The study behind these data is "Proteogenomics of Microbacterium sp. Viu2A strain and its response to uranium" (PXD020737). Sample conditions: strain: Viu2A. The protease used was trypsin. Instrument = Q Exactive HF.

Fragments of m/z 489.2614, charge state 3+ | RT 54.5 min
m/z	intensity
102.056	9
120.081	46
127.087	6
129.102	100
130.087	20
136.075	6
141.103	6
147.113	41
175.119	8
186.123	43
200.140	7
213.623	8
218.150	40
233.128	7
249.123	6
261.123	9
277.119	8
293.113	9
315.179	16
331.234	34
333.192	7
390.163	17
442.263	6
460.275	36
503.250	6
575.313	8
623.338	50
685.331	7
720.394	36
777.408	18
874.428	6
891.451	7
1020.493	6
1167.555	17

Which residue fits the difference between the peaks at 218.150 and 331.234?
Measured gap 113.084 versus residue mass 113.084: a match to leucine or isoleucine (L/I).

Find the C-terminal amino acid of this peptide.
Lysine (K)

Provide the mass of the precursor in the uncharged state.
The value is 1464.762 Da, the product of (m/z − 1.00728) and 3.

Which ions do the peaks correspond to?
imm. E = 102.056 | imm. F = 120.081 | y_1-H2O = 129.102 | y_1-NH3 = 130.087 | imm. Y = 136.075 | b_3-H2O++ = 141.103 | y_1 = 147.113 | int GK = 186.123 | y_2-H2O = 200.140 | y_2 = 218.150 | int PY-CO = 233.128 | int FE-CO = 249.123 | int PY = 261.123 | int FE = 277.119 | int YE = 293.113 | y_3 = 331.234 | int GKF = 333.192 | int PYE = 390.163 | y_4-H2O = 442.263 | y_4 = 460.275 | int PYEL = 503.250 | b_5 = 575.313 | y_5 = 623.338 | y_6 = 720.394 | y_7 = 777.408 | y_8-NH3 = 874.428 | y_8 = 891.451 | y_9 = 1020.493 | y_10 = 1167.555

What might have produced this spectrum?
LGKFENGPYELAK
Estimated confidence: very high

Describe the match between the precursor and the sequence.
m/z (calc) = 489.2610; error = +0.7 ppm.

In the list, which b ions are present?
b5.

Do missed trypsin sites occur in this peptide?
Yes, 1: after K3.

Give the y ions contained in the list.
y1, y2, y3, y4, y5, y6, y7, y8, y9 and y10.